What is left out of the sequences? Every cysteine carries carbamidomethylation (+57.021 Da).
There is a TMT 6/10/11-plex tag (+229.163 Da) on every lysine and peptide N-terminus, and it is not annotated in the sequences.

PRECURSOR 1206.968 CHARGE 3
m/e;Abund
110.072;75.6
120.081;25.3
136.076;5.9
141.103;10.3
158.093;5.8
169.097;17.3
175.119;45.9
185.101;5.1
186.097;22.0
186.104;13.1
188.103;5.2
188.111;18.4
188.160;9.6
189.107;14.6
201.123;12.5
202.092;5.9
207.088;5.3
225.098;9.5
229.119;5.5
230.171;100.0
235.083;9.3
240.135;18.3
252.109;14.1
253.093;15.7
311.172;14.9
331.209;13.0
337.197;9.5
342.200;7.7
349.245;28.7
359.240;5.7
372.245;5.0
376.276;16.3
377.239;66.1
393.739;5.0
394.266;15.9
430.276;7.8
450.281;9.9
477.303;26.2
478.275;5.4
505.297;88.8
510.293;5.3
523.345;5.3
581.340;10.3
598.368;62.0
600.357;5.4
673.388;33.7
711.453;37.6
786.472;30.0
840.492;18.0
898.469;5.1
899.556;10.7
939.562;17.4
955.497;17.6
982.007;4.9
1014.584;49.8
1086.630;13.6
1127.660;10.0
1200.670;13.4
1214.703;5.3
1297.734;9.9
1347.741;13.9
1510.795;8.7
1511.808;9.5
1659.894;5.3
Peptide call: FQPALLDLSTVEDHNAQYFNFVELPAAALR (prob. 0.99)
Explained intensity: 83%
Bond coverage: 21 of 29
Protein: Protein O-linked-mannose beta-1,4-N-acetylglucosaminyltransferase 2 (Pomgnt2, Q8BW41)
Position in protein: 112-141
Protein's organism: Mus musculus
Observed mass: 3617.882 Da
Residues the ladder does not order: P3-A4, T10-H14, A16-Q17, P25-A26, A28-L29
Annotated peaks:
y1 175.119
y3 359.240
y4 430.276
y6 598.368
y7 711.453
y8 840.492
y9 939.562
y10 1086.630
y11 1200.670
y12 1347.741
y13 1510.795
b1 377.239
b2 505.297
b4 673.388
b5 786.472
b6 899.556
b7 1014.584
b8 1127.660
b9 1214.703
b14 2+ 898.469
b15 2+ 955.497
y1-NH3 158.093
y6-NH3 581.340
b10-H2O 1297.734
b16-H2O 2+ 982.007
a1 349.245
a2 477.303
int PA-CO 141.103
int PA 169.097
int LS 201.123
int DH-CO 225.098
int LD 229.119
int PAA 240.135
int HN 252.109
int DH 253.093
int PAAA 311.172
int LLD 342.200
int PALLD 510.293
imm(H) 110.072
imm(F) 120.081
imm(Y) 136.076
cleaved tag 230.171
y13 iso1 1511.808

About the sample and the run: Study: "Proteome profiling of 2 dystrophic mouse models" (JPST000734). Organism(s): Mus musculus. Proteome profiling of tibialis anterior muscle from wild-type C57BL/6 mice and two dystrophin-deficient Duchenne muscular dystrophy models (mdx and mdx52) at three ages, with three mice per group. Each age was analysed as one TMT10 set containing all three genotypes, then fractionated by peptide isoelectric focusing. Recorded for this sample: strain: C57BL/6 background; material: tibialis anterior muscle; health: mixed: healthy and Duchenne muscular dystrophy models; time: 16 weeks of age; multiplexed genotypes: wild type, mdx, mdx52 (3 mice each); fraction: IEF fraction 32. Protease: trypsin. How were the spectra acquired? On Q Exactive, using HCD.